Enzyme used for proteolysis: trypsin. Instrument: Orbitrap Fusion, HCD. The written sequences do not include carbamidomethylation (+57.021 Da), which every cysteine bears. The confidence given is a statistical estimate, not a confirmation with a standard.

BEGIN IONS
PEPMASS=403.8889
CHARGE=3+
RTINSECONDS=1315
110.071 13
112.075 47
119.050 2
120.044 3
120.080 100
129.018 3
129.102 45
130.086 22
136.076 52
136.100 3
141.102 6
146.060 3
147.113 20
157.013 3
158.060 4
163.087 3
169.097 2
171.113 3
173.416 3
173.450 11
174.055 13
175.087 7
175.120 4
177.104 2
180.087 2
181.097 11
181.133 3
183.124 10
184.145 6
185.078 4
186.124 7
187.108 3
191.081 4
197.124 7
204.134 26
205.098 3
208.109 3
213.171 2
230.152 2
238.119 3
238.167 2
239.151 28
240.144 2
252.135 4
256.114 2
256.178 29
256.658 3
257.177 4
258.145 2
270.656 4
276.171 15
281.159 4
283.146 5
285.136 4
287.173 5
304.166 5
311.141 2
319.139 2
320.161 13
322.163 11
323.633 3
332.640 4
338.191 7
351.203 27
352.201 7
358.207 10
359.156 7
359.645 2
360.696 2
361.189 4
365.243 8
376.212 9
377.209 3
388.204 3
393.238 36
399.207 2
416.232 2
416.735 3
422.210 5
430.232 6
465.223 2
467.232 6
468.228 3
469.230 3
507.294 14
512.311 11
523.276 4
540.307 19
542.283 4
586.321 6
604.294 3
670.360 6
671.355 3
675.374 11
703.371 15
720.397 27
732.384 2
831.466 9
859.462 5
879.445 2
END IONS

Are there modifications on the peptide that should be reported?
Yes, the peptide has formylation on K6.

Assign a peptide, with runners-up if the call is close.
VRHFYK(fo)FGK
Posterior probability: 90%

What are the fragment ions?
147.113 = y1, 204.134 = y2, 351.203 = y3, 507.294 = y4, 670.360 = y5, 256.178 = b2, 393.238 = b3, 197.124 = b3++, 540.307 = b4, 270.656 = b4++, 703.371 = b5, 859.462 = b6, 430.232 = b6++, 129.102 = y1-H2O, 130.086 = y1-NH3, 186.124 = y2-H2O, 187.108 = y2-NH3, 469.230 = y7-NH3++, 238.167 = b2-H2O, 239.151 = b2-NH3, 120.080 = b2-NH3++, 376.212 = b3-NH3, 523.276 = b4-NH3, 365.243 = a3, 512.311 = a4, 675.374 = a5, 831.466 = a6, 177.104 = internal FG-CO, 205.098 = internal FG, 276.171 = internal K(fo)F-CO, 283.146 = internal FY-CO, 285.136 = internal HF, 304.166 = internal K(fo)F, 311.141 = internal FY, 320.161 = internal YK(fo), 361.189 = internal K(fo)FG, 467.232 = internal FYK(fo), 604.294 = internal HFYK(fo), 110.071 = imm. H, 136.076 = imm. Y

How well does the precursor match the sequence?
Referenced to the computed m/z of 403.8891, the error is -0.5 ppm.